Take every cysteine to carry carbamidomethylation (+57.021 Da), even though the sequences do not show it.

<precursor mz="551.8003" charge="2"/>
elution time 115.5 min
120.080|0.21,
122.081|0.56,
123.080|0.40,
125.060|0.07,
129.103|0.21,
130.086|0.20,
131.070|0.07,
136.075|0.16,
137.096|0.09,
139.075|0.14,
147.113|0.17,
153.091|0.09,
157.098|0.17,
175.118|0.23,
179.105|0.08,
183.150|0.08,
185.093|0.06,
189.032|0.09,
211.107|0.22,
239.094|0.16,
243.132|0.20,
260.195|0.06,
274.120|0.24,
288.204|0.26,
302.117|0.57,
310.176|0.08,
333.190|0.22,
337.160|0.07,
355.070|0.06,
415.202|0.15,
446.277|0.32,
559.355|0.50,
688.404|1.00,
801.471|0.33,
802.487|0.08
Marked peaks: 175.118 (y1 +R), 333.190 (y3 +AS), 446.277 (y4 +L), 559.355 (y5 +I), 688.404 (y6 +E), 801.471 (y7 +I), 189.032 (b1 +(+27.99)-C), 302.117 (b2 +L), 415.202 (b3 +I), 274.120 (a2), 243.132 (int. IE)
Candidate: (+27.99)-CLIEILASR, probability 90%
Error: +0.7 ppm | Matched intensity: 51% | Order not shown by the fragments: A7-S8

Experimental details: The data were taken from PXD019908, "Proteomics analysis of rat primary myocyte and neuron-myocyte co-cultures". Material from Rattus norvegicus was analysed. Recorded for this sample: material: neonatal cardiomyocyte and sympathetic neuron co-culture cells; treatment: co-culture with sympathetic stellate neurons. Enzyme used for proteolysis: trypsin. Instrument of acquisition: Q Exactive.